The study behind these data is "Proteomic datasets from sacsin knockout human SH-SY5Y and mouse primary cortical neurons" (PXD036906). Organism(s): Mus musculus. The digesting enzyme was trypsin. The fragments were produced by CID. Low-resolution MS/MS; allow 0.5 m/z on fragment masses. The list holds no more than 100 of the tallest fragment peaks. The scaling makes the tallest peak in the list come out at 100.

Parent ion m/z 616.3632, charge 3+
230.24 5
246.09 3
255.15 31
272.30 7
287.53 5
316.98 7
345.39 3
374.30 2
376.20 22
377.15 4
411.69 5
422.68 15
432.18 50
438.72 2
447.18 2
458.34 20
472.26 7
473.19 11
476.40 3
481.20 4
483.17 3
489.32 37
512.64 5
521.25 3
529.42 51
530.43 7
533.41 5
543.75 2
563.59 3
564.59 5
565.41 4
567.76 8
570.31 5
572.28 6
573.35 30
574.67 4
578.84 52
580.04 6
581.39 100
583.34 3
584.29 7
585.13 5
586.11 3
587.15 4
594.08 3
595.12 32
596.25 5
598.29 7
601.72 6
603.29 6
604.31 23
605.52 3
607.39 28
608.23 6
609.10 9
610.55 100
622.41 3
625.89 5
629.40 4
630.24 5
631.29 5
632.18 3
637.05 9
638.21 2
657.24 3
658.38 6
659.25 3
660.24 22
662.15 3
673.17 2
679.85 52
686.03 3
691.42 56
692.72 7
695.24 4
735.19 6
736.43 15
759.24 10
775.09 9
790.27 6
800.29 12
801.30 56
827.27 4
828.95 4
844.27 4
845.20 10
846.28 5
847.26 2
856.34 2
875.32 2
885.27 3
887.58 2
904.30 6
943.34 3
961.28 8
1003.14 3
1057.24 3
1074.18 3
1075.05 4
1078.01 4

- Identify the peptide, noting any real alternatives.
  [TMT6plex]-RSTGVNVNVSDLK[TMT6plex]
Est. probability: 99%

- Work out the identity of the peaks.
  parent-H2O+++ = 610.55 | y(4) = 691.42 | b(9)++ = 578.84 | b(11)++ = 679.85 | b(8)++ = 529.42 | y(2) = 489.32 | y(3) = 604.31 | y(1) = 376.20 | b(12)++ = 736.43 | b(6)++ = 422.68 | b(2) = 473.19 | y(9)++ = 609.10 | b(4) = 631.29 | y(1) isotope = 377.15

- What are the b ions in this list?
  b2, b4, b6, b8, b9, b11 and b12.

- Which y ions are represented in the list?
  y1, y2, y3, y4 and y9.

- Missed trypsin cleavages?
  1, on the C-terminal side of R1.

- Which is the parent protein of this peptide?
  Lysophospholipase D GDPD1 (Gdpd1, Q9CRY7), residues 93 to 105.